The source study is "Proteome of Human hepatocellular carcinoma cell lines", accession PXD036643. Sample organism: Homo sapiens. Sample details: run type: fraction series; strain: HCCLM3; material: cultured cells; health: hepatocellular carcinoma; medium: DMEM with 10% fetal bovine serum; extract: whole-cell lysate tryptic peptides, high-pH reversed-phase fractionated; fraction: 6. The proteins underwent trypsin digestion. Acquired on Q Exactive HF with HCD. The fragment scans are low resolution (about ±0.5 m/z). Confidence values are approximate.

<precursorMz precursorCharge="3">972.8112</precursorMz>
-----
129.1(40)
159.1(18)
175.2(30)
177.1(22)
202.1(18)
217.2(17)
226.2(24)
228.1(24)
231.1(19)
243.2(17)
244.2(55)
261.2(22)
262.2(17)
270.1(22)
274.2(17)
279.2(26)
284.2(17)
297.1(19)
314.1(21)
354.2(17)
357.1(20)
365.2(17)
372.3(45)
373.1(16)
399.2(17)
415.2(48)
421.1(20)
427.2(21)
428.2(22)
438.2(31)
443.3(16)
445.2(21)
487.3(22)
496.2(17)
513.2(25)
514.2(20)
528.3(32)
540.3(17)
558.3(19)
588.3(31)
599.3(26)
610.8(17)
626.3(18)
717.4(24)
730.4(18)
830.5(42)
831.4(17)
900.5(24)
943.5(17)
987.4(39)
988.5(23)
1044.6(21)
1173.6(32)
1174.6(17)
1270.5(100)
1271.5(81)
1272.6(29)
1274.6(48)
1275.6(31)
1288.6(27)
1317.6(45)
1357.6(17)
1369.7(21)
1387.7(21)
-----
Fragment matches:
m/z 129.1: y1-H2O
m/z 177.1: a2
m/z 226.2: y2-H2O
m/z 244.2: y2
m/z 354.2: y3-H2O
m/z 372.3: y3
m/z 373.1: y3 isotope
m/z 438.2: a5
m/z 487.3: y4
m/z 588.3: y5
m/z 717.4: y6
m/z 830.5: y7
m/z 831.4: y7 isotope
m/z 943.5: y8
m/z 987.4: b22 2+
m/z 1044.6: y9
m/z 1173.6: y10
m/z 1174.6: y10 isotope
m/z 1274.6: y11
m/z 1275.6: y11 isotope
m/z 1387.7: y12
Best candidate: GFGGFGSSAVSGGSTAAMITETIIETDKPK
Conf.: good, 90%
Formula: C126H202N32O45S | Precursor mass error: -3.6 ppm | Species: Homo sapiens | Neutral mass: 2915.412 Da | Peptide ends: one end was not made by the enzyme